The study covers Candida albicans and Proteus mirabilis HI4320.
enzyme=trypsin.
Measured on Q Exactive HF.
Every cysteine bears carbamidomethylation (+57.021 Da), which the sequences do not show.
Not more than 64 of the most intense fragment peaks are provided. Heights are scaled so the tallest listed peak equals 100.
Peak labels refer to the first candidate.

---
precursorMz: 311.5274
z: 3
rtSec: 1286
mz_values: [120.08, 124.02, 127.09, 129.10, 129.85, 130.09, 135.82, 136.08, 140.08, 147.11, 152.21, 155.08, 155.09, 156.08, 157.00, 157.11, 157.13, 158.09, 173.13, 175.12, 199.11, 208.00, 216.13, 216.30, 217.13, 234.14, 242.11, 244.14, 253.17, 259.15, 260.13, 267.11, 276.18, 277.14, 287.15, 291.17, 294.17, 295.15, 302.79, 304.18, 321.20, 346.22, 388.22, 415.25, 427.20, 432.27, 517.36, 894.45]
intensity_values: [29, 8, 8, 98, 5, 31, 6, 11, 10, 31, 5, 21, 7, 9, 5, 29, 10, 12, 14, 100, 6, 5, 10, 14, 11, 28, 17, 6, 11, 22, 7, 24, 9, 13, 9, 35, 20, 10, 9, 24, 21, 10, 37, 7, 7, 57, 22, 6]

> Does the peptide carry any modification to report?
No.

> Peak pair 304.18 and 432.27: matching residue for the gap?
A residue mass of 128.09, that of lysine (K), matches the observed gap of 128.09.

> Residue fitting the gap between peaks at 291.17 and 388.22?
Observed difference: 97.05. Matching residue: proline (P). Residue mass: 97.05.

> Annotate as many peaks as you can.
147.11 is y1 +K, 234.14 is y2 +S, 291.17 is y3 +G, 388.22 is y4 +P, 304.18 is b2 +RF, 432.27 is b3 +K, 129.10 is y1-H2O, 130.09 is y1-NH3, 216.13 is y2-H2O, 287.15 is b2-NH3, 415.25 is b3-NH3, 276.18 is a2, 242.11 is internal PGS, 120.08 is immonium F

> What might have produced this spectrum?
RFKIPGSK - 99%